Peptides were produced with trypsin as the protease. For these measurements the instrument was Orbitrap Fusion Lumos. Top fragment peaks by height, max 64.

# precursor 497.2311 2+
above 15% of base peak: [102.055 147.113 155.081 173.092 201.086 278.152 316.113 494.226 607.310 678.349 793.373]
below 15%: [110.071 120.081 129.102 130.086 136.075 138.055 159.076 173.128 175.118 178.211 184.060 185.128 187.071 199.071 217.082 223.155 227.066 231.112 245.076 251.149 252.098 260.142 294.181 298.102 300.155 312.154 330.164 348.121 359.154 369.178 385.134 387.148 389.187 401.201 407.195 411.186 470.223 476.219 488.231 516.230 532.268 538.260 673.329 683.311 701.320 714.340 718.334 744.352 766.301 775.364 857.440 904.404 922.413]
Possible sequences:
  AEDALSEMK: 0.99
Calculated mass: 992.4485 Da | Precursor error: -0.8 ppm | Stretches of unproven order: none
Annotated peaks: 793.373 = y7; 173.092 = a2; 201.086 = b2; 494.226 = y4; 278.152 = y2; 607.310 = y5; 678.349 = y6; 316.113 = b3; 102.055 = Imm-E; 147.113 = y1; 129.102 = y1-H2O; 922.413 = y8; 300.155 = internal DAL; 904.404 = y8-H2O; 217.082 = internal SE; 389.187 = y3-H2O; 187.071 = internal DA; 775.364 = y7-H2O; 130.086 = y1-NH3; 245.076 = internal ED; 407.195 = y3; 159.076 = internal DA-CO; 387.148 = b4; 330.164 = internal LSE; 260.142 = y2-H2O; 227.066 = internal ED-H2O; 312.154 = internal LSE-H2O; 298.102 = b3-H2O; 199.071 = internal SE-H2O; 476.219 = y4-H2O; 185.128 = internal AL; 348.121 = internal SEM; 401.201 = internal ALSE; 359.154 = a4